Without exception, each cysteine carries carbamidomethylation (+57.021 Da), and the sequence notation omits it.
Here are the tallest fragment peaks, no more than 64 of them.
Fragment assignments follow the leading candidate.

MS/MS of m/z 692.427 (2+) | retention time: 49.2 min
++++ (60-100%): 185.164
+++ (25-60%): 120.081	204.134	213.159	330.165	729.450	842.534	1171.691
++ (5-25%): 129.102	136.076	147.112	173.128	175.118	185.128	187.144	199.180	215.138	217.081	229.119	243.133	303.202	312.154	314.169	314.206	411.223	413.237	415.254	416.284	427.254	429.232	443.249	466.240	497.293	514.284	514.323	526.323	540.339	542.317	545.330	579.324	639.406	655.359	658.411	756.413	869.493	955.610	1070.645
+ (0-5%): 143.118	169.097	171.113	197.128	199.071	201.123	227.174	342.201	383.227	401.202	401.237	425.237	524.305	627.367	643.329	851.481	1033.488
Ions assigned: 147.11 (y1 +K), 204.13 (y2 +G), 303.20 (y3 +V), 416.28 (y4 +L), 545.33 (y5 +E), 658.41 (y6 +L), 729.45 (y7 +A), 842.53 (y8 +I), 955.61 (y9 +L), 1070.65 (y10 +D), 1171.69 (y11 +T), 213.16 (b2 +VL), 314.21 (b3 +T), 429.23 (b4 +D), 542.32 (b5 +L), 129.10 (y1-H2O), 411.22 (b4-H2O), 524.31 (b5-H2O), 185.16 (a2), 401.24 (a4), 514.32 (a5), 185.13 (internal-IA), 187.14 (internal-LT-CO), 197.13 (internal-LT-H2O), 199.07 (internal-TD-H2O), 199.18 (internal-LI-CO), 201.12 (internal-DL-CO), 215.14 (internal-LT), 217.08 (internal-TD), 227.17 (internal-LI), 229.12 (internal-DL), 243.13 (internal-LE), 312.15 (internal-LTD-H2O), 314.17 (internal-ALE), 330.17 (internal-LTD), 342.20 (internal-DLI), 413.24 (internal-DLIA), 427.25 (internal-IALE), 443.25 (internal-LTDL)
Plausible peptides:
#1 VLTDLIALELVGK, high
Mods: none
Formula: C64H114N14O19
Monoisotopic mass: 1382.8385 Da
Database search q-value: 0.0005
Precursor neutral mass: 1382.839 Da
Order not shown by the fragments: V1-L2

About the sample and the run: Enzyme: trypsin.